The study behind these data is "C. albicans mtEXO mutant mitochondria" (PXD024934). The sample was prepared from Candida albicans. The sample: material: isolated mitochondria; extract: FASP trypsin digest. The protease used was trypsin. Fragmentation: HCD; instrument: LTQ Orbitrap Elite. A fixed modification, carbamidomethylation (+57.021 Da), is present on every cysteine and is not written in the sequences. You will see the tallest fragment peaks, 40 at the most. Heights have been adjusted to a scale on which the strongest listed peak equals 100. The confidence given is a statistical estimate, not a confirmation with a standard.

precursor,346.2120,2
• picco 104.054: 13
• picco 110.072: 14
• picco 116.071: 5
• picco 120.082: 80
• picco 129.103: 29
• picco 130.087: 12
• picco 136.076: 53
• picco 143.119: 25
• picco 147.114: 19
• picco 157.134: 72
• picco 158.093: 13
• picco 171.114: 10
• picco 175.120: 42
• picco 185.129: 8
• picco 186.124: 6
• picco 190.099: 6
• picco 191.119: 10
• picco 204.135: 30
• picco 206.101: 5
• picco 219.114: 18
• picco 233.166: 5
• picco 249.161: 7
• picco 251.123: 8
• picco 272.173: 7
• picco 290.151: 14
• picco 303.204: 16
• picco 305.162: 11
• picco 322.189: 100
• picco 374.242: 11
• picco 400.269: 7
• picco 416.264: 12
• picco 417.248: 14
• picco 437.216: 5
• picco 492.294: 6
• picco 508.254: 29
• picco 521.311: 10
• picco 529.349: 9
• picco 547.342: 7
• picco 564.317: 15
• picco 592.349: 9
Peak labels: 120.082 is imm. F, 204.135 is y2, 129.103 is y1-H2O, 143.119 is a2, 147.114 is y1, 303.204 is y3, 290.151 is internal-AFA, 130.087 is y1-NH3, 374.242 is y4, 171.114 is b2, 521.311 is y5, 592.349 is y6, 186.124 is y2-H2O
Candidate peptides:
1. VAFAVGK (0.99)
Modified residues: none | Precursor error: +4.3 ppm | Bonds covered: 6 of 6 | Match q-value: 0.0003